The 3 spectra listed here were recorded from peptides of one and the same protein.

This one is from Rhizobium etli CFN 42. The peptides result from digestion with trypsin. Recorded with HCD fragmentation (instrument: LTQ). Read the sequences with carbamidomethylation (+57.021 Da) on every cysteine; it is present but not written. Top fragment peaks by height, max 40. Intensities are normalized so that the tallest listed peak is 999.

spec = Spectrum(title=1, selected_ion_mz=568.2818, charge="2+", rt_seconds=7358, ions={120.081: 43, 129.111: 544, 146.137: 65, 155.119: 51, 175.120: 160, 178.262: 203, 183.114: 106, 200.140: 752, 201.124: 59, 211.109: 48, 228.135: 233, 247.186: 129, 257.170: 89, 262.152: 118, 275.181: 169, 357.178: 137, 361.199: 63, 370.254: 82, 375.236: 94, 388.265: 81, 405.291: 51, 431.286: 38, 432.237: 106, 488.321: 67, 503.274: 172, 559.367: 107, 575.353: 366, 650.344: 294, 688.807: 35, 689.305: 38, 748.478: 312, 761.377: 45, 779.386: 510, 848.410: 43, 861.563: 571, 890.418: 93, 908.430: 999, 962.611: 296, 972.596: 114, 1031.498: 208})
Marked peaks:
175.120 → y1 +R
361.199 → y2 +W
432.237 → y3 +A
503.274 → y4 +A
650.344 → y5 +F
779.386 → y6 +E
908.430 → y7 +E
228.135 → b2 +NL
357.178 → b3 +E
761.377 → y6-H2O
890.418 → y7-H2O
211.109 → b2-NH3
200.140 → a2
120.081 → immonium F
Potential peptides:
#1 NLEEFAAWR, high, 99%

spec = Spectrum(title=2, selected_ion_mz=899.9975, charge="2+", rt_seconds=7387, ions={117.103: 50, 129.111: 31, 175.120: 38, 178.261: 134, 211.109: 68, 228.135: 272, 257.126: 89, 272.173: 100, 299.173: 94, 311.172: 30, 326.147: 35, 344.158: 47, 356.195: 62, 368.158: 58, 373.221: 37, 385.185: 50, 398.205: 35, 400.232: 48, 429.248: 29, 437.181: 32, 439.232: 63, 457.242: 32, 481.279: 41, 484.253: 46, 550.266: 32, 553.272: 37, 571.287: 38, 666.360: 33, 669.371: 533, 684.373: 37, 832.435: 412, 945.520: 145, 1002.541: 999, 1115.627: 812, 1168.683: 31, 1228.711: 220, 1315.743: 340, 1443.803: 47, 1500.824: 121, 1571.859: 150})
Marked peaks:
175.120 → y1 +R
272.173 → y2 +P
400.232 → y3 +Q
669.371 → y6 +PAT
832.435 → y7 +Y
945.520 → y8 +L
1002.541 → y9 +G
1115.627 → y10 +I
1228.711 → y11 +I
1315.743 → y12 +S
1443.803 → y13 +Q
1500.824 → y14 +G
1571.859 → y15 +A
228.135 → b2 +VQ
299.173 → b3 +A
356.195 → b4 +G
484.253 → b5 +Q
571.287 → b6 +S
684.373 → b7 +I
211.109 → b2-NH3
553.272 → b6-H2O
666.360 → b7-H2O
257.126 → int(QAG)
344.158 → int(AGQS)
385.185 → int(QAGQ)
398.205 → int(PATQ)
Potential peptides:
#1 VQAGQSIIGLYPATQPR, high, 99%

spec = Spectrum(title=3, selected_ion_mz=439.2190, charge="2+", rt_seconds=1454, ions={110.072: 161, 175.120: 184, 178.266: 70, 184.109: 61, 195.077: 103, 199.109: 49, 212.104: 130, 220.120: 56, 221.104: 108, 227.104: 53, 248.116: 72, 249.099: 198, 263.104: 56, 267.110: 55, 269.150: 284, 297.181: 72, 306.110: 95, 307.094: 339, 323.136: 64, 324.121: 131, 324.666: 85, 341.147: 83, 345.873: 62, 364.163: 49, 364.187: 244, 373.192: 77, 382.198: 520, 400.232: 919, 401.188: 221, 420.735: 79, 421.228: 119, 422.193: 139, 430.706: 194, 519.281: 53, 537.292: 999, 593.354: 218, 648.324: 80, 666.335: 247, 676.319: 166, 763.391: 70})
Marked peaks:
175.120 → y1 +R
400.232 → y3 +PQ
537.292 → y4 +H
269.150 → y4²⁺
666.335 → y5 +E
763.391 → y6 +P
382.198 → y6²⁺
212.104 → b2 +NP
341.147 → b3 +E
519.281 → y4-H2O
648.324 → y5-H2O
324.666 → y5-H2O²⁺
373.192 → y6-H2O²⁺
195.077 → b2-NH3
323.136 → b3-H2O
324.121 → b3-NH3
184.109 → a2
430.706 → parent-NH3²⁺
199.109 → int(PE-CO)
227.104 → int(PE)
249.099 → int(EH-H2O)
267.110 → int(EH)
364.163 → int(PEH)
110.072 → immonium H
Potential peptides:
#1 NPEHPQR, high, 99%

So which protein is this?
Hypothetical conserved protein (RHE_PC00045, Q2K191).

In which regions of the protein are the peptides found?
NPEHPQR (71-77), VQAGQSIIGLYPATQPR (209-225), NLEEFAAWR (226-234).

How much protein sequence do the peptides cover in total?
33 of 239 amino acid residues (14%).